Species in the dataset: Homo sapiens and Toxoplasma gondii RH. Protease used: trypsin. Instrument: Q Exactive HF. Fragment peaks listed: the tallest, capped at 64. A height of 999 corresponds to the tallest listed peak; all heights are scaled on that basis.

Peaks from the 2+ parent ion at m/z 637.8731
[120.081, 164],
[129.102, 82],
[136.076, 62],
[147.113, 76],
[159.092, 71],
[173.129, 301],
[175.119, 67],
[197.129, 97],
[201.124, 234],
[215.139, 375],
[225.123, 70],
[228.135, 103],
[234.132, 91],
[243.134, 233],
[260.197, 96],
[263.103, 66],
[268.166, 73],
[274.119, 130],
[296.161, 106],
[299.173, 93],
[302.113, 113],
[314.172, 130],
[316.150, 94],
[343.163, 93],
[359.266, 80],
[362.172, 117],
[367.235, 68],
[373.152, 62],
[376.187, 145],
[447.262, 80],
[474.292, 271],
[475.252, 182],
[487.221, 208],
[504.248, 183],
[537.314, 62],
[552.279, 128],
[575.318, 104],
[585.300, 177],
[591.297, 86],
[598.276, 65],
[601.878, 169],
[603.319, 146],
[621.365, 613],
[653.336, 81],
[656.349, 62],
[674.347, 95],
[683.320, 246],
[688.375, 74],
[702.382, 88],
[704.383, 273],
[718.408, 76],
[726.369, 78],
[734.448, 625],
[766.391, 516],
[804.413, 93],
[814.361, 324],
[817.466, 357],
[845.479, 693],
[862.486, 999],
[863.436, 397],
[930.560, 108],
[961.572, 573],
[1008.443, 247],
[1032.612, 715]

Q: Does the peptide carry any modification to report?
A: Modifications to report: none.

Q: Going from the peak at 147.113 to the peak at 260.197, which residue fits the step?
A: The interval measures 113.084 and matches leucine or isoleucine (L/I), residue mass 113.084.

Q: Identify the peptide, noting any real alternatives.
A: ELAVQIFDVIK
How sure: near certain, 99%

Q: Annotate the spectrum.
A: 1032.612 [y9]; 845.479 [y7-NH3]; 734.448 [y6]; 621.365 [y5]; 961.572 [y8]; 215.139 [a2]; 474.292 [y4]; 243.134 [b2]; 504.248 [internal QIFD]; 120.081 [Imm-F]; 376.187 [internal IFD]; 314.172 [b3]; 362.172 [internal FDV]; 296.161 [b3-H2O]; 260.197 [y2]; 299.173 [internal AVQ]; 129.102 [y1-H2O]; 359.266 [y3]; 147.113 [y1]; 225.123 [b2-H2O]
Probable second peptide in the scan: SLDWAANFGHMMGFNSK (3+, m/z 638.29): 201.124 [b2]; 316.150 [b3]; 552.279 [y5]; 683.320 [y6]; 814.361 [y7]; 1008.443 [y9]